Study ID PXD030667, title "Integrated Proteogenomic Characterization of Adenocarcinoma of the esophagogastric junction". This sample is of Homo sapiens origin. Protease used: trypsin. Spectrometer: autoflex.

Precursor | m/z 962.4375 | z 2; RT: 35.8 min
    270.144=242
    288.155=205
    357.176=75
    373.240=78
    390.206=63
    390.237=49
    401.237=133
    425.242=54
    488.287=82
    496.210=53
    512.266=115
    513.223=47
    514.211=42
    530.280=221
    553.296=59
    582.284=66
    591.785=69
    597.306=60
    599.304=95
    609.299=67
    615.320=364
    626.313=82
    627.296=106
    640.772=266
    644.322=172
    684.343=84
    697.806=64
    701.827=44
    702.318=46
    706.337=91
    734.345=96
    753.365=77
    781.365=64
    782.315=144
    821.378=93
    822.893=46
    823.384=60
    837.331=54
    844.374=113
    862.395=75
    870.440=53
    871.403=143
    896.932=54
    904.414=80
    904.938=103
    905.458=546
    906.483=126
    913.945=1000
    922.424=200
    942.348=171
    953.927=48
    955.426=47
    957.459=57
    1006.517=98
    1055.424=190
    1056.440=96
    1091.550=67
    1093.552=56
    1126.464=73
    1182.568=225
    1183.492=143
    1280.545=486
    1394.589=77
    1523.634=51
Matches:
1. STVIENPGALC[+57.0215]S[+79.9663]PQSQR - 99%
PTMs: carbamidomethylation on C11 and phosphorylation on S12
Monoisotopic mass: 1922.8557 Da
Bond coverage: 11 of 16
From protein: Tyrosine-protein kinase FRK (FRK, P42685)
Taxon: Homo sapiens
Precursor neutral mass: 1922.860 Da
Order not fixed by the main ion series: S1-V3, P13-Q14, S15-R17
Interpreted peaks:
b3-H2O 270.144
b3 288.155
int(IEN) 357.176
y3 390.206
b4 401.237
b5-H2O 512.266
b5 530.280
y11-H3PO4 2+ 591.785
y5-H2O 597.306
y5 615.320
b6-H2O 626.313
b6-NH3 627.296
y11 2+ 640.772
b6 644.322
y6-H3PO4 684.343
y12 2+ 697.806
b8-NH3 781.365
y6 782.315
y7-H3PO4 844.374
y7 942.348
parent-NH3 2+ 953.927
y8-H3PO4 957.459
y8 1055.424
y9 1126.464
y11-H3PO4 1182.568
y10 1183.492
y11 1280.545
y12 1394.589
y13 1523.634